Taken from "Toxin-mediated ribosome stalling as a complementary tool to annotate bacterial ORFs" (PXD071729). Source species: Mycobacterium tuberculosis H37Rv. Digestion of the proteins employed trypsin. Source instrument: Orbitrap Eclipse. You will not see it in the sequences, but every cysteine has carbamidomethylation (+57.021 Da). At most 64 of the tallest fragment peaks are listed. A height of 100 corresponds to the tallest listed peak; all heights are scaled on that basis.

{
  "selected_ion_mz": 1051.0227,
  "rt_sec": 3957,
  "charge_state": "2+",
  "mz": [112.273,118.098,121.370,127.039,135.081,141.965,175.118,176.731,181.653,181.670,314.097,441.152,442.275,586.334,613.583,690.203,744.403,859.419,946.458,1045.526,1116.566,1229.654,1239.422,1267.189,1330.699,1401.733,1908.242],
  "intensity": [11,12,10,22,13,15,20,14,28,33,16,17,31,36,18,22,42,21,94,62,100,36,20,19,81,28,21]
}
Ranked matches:
1. IESDGPTATIAVSDGSSAPAVR (90%)
Calculated mass: 2100.0335 Da | Share of listed intensity explained: 61% | Cleavages seen: 10 of 21 | Order taken from the database: I1-T7, G15-A18, P19-V21
Labelled peaks:
175.12 y1
442.28 y4
744.40 y8
859.42 y9
946.46 y10
1045.53 y11
1116.57 y12
1229.65 y13
1330.70 y14
1401.73 y15